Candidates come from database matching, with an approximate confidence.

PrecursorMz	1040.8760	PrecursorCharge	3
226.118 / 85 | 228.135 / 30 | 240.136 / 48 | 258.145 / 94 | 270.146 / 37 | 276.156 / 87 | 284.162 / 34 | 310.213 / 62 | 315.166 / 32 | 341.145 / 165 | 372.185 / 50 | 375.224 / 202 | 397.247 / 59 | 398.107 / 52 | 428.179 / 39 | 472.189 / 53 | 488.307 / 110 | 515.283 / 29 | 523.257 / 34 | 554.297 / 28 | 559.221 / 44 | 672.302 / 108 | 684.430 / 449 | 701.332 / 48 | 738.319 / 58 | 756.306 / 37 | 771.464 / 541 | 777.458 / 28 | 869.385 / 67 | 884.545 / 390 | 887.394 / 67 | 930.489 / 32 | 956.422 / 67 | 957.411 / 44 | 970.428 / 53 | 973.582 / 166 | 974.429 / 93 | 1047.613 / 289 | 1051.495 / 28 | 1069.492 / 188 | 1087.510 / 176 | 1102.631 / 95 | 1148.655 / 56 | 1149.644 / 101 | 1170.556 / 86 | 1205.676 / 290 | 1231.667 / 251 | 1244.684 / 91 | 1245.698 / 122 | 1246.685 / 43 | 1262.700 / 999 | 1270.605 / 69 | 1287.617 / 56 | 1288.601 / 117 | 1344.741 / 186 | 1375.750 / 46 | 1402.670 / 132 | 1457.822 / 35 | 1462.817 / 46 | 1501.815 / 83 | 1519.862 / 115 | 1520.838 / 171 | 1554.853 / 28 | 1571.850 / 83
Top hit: LSPQDMSGGTITVSNIGSIGGTYLSPVIVEK, probability 0.99
Modifications: none
Formula: C136H226N34O47S
Mass error: +0.0 ppm
Bond coverage: 15 of 30
Protein: Dihydrolipoamide acetyltransferase component of pyruvate dehydrogenase complex (SMACR_04361, A0A8S9A1K4)
Protein's organism: Sordaria macrospora
Marked peaks: internal-PQ 226.118; internal-NI 228.135; y2-H2O 258.145; y2 276.156; internal-SPV 284.162; internal-PVI 310.213; internal-SNI 315.166; internal-PQD 341.145; y3 375.224; internal-LSPV 397.247; internal-SPQD 428.179; internal-PQDM 472.189; y4 488.307; b5-H2O 523.257; internal-PQDMS 559.221; b6 672.302; y6 684.430; y7 771.464; y8 884.545; b10-H2O 956.422; b10 974.429; y9 1047.613; b11-H2O 1069.492; b11 1087.510; y10 1148.655; b12-H2O 1170.556; y11 1205.676; y12-H2O 1244.684; y12-H2O+i 1245.698; y12 1262.700; b13-NH3 1270.605; b13 1287.617; y14 1462.817; y15-H2O 1501.815

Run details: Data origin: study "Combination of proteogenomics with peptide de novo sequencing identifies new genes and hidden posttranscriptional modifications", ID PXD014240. Species sampled: Sordaria macrospora. Experimental condition: strain: R19027 (wild type); genotype: wild type; genome: PRJNA391581; material: mycelium; time: 7 days; medium: BMM liquid medium; method: trypsin digestion, pH 8. The sample was digested using trypsin.